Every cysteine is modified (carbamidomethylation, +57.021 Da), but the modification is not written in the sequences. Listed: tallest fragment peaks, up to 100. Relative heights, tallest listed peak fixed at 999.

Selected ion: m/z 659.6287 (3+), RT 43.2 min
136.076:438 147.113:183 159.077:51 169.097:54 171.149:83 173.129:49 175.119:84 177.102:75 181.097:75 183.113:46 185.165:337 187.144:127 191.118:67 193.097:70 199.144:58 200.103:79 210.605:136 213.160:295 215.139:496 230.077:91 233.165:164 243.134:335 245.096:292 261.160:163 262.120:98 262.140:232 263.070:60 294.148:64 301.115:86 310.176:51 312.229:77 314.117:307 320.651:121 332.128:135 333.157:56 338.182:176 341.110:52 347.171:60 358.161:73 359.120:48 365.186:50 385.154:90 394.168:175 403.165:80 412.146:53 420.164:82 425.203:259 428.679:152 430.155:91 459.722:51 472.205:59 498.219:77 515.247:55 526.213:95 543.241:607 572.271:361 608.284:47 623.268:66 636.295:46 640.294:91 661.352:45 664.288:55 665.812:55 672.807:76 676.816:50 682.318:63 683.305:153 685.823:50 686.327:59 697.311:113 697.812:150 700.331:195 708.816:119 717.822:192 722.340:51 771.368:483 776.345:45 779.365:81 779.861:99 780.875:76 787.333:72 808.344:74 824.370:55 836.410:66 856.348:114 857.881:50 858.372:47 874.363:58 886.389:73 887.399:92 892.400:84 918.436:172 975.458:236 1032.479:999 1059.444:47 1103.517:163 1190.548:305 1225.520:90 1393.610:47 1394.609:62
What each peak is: 147.11 (y1 +K), 262.14 (y2 +D), 425.20 (y3 +Y), 572.27 (y4 +F), 700.33 (y5 +Q), 771.37 (y6 +A), 918.44 (y7 +F), 459.72 (y7 2+), 975.46 (y8 +G), 1032.48 (y9 +G), 1103.52 (y10 +A), 1190.55 (y11 +S), 717.82 (y13 2+ +PM[Oxidation]), 243.13 (b2 +LE), 358.16 (b3 +D), 472.21 (b4 +N), 543.24 (b5 +A), 640.29 (b6 +P), 787.33 (b7 +M[Oxidation]), 874.36 (b8 +S), 1059.44 (b11 +AGG), 682.32 (y5-H2O), 683.31 (y5-NH3), 685.82 (y13-CH4SO 2+), 708.82 (y13-H2O 2+), 526.21 (b5-NH3), 623.27 (b6-NH3), 856.35 (b8-H2O), 215.14 (a2), 515.25 (a5), 159.08 (internal SA), 169.10 (internal AP), 200.10 (internal AQ), 230.08 (internal DN), 245.10 (internal PM[Oxidation]), 262.12 (internal GGF), 301.12 (internal DNA), 314.12 (internal PM[Oxidation]S-H2O), 332.13 (internal PM[Oxidation]S), 333.16 (internal AGGF), 341.11 (internal EDN-H2O), 347.17 (internal FAQ), 359.12 (internal EDN), 403.17 (internal APM[Oxidation]S), 430.16 (internal EDNA), 136.08 (imm. Y), 686.33 (y13-CH4SO 2+ iso1)
Likeliest peptide: LEDNAPM[Oxidation]SAGGFAQFYDK
Assignment confidence: very high
Could also be: none found
Modifications: oxidation on M7
Elemental formula: C87H125N21O30S
Theoretical neutral mass: 1975.8622 Da
Precursor error: +1.0 ppm
Bonds covered: 16 of 17
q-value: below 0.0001
Order not shown by the fragments: L1-E2

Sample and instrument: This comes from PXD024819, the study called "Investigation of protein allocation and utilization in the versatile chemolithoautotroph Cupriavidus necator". The sample originates from Cupriavidus necator H16. The sample: strain: H16 (DSM 428); genome: GCA_000009285.2; material: whole cells; setting: chemostat steady state; medium: minimal medium, ammonium limitation (fructose carbon source); dilution rate: 0.25 per hour. Peptides were produced with trypsin as the protease. Measured on Q Exactive HF (HCD).